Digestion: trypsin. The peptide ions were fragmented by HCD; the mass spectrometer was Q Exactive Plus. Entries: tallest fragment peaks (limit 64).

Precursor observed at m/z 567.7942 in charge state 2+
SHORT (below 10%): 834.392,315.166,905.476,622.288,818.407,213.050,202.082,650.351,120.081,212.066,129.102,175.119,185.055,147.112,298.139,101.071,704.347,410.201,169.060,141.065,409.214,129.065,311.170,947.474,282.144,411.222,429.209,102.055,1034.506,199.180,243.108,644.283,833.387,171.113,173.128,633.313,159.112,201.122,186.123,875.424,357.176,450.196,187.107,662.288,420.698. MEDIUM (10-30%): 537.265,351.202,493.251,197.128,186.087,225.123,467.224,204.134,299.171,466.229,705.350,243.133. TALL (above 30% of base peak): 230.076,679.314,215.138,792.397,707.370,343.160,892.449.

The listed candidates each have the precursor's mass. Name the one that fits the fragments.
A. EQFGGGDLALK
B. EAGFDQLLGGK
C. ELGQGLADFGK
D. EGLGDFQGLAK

C, sequence ELGQGLADFGK. The b and y ion matches total 1 for A, 2 for B, 9 for C and 2 for D.

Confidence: very high
What each peak is:
- Imm-Q, 101.071
- a1, 102.055
- Imm-F, 120.081
- y1-H2O, 129.102
- y1, 147.112
- y2-H2O, 186.123
- y2-NH3, 187.107
- y2, 204.134
- a2, 215.138
- b2-H2O, 225.123
- int(GQG), 243.108
- b2, 243.133
- b3-H2O, 282.144
- int(LGQ), 299.171
- y3, 351.202
- int(GLAD), 357.176
- y8-H2O^2+, 409.214
- b4-H2O, 410.201
- y4, 466.229
- b5-H2O, 467.224
- y5, 537.265
- y6, 650.351
- y7, 707.370
- y8-NH3, 818.407
- y9-NH3, 875.424
- y9, 892.449
Probable co-eluting peptide: DNLLGEGGFGR/2 at m/z 567.78, with y1 175.119, b2 230.076, b3 343.160, y5 493.251, y7 679.314, y8 792.397, y9 905.476